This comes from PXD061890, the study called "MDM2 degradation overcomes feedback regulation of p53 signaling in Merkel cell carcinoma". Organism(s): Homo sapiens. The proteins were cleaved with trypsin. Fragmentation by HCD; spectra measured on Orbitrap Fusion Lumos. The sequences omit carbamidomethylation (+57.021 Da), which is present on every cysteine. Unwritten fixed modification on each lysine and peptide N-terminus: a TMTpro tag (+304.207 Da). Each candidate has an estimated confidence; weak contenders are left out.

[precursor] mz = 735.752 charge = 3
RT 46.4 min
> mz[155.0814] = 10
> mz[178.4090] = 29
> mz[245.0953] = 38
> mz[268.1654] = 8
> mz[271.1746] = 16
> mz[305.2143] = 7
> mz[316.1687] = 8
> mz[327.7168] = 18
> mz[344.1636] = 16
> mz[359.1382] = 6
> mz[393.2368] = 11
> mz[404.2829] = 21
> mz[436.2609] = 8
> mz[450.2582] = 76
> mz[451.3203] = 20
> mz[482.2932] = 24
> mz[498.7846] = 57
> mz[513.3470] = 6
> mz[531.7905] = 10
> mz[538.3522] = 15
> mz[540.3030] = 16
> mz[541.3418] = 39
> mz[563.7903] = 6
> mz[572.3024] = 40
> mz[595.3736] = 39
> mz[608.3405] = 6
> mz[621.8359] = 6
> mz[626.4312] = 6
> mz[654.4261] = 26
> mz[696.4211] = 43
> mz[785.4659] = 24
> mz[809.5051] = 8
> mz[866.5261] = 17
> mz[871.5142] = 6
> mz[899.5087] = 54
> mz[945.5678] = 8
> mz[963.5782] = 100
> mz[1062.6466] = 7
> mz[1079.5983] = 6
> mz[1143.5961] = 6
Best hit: VHLMNPM(+15.99)VPGLTGSK, 0.99
Mods: oxidation on M7
Formula: C85[13C]14H167N21[15N]4O26S2
Calculated monoisotopic mass: 2204.2307 Da
Bond coverage: 14 of 14
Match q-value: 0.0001
Order taken from the database: none
Fragment ions: [(451.3203, "y1"), (538.3522, "y2"), (595.3736, "y3"), (696.4211, "y4"), (809.5051, "y5"), (866.5261, "y6"), (963.5782, "y7"), (482.2932, "y7++"), (1062.6466, "y8"), (404.2829, "b1"), (541.3418, "b2"), (271.1746, "b2++"), (654.4261, "b3"), (327.7168, "b3++"), (785.4659, "b4"), (393.2368, "b4++"), (899.5087, "b5"), (450.2582, "b5++"), (498.7846, "b6++"), (1143.5961, "b7"), (572.3024, "b7++"), (621.8359, "b8++"), (945.5678, "y7-H2O"), (1079.5983, "b7-CH4SO"), (563.7903, "b7-NH3++"), (513.3470, "a2"), (626.4312, "a3"), (871.5142, "a5"), (155.0814, "PG internal"), (245.0953, "PM(+15.99) internal"), (268.1654, "PGL internal"), (344.1636, "PM(+15.99)V internal"), (359.1382, "NPM(+15.99) internal"), (305.2143, "whole tag")]